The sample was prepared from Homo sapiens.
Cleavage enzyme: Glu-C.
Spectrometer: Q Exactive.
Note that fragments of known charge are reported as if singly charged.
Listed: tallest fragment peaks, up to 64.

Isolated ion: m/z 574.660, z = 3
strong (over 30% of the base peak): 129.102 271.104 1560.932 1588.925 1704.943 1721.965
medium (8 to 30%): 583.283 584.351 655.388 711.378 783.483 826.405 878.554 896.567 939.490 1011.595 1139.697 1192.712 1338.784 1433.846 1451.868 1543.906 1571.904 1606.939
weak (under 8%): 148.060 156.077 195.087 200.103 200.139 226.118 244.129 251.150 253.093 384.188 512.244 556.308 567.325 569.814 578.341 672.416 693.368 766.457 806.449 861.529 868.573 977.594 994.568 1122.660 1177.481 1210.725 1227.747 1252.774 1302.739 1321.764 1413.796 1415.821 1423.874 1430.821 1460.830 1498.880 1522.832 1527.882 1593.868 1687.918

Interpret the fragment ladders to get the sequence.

In neutral form, the 3+ precursor at m/z 574.660 has a mass of 1720.958 Da.

y ladder, read from the C-terminal end, beginning with water plus a proton (19.018):
y2 271.104: +252.086 = a gap that may be D + H (this step gives no order)
y3 384.188: +113.084 = L/I
y4 512.244: +128.056 = Q
y5 583.283: +71.039 = A
y6 711.378: +128.095 = K
y7 826.405: +115.027 = D
y8 939.490: +113.085 = L/I
y? 1522.832: +583.342 = residues left unassigned
y? 1593.868: +71.036 = A
Whole peptide (MH+) minus the last y ion: 128.10 = K

b ladder as read from the N-terminus, with a proton (1.007) as the base:
b2 200.139: +199.132 = a gap that may be A + K (this step gives no order)
b? 584.351: +384.212 = residues left unassigned
b? 655.388: +71.037 = A
b? 783.483: +128.095 = K
b? 896.567: +113.084 = L/I
b? 1011.595: +115.028 = D
b? 1139.697: +128.102 = K
b? 1210.725: +71.028 = A
b? 1338.784: +128.059 = Q
b? 1451.868: +113.084 = L/I
b? 1588.925: +137.057 = H
From the last b ion to the whole peptide (MH+ - H2O): 115.03 = D

Together the steps give KA(384.212 Da)AKLDKAQLHD, with each open stretch written as its mass. Mass does not tell L from I, so L stands for either.

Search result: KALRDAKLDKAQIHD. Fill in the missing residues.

384.212 = LRD (calculated 384.212)
Whole peptide: calculated 1720.958 Da, measured 1720.958.

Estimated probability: 99%
Explained peaks: int. AQ = 200.103, b2 = 200.139, int. DK = 244.129, int. IH = 251.150, y2-H2O = 253.093, y2 = 271.104, y3 = 384.188, y4 = 512.244, b5-NH3 = 567.325, y10++ = 569.814, y5 = 583.283, b5 = 584.351, b6 = 655.388, y6-H2O = 693.368, y6 = 711.378, b7-NH3 = 766.457, b7 = 783.483, y7 = 826.405, a8 = 868.573, b8-H2O = 878.554, b8 = 896.567, y8 = 939.490, b9-NH3 = 994.568, b9 = 1011.595, b10-NH3 = 1122.660, b10 = 1139.697, b11-H2O = 1192.712, b11 = 1210.725, b12-NH3 = 1321.764, b12 = 1338.784, a13 = 1423.874, b13-H2O = 1433.846, b13 = 1451.868, y13 = 1522.832, a14 = 1560.932, b14-NH3 = 1571.904, b14 = 1588.925, y14 = 1593.868, precursor = 1721.965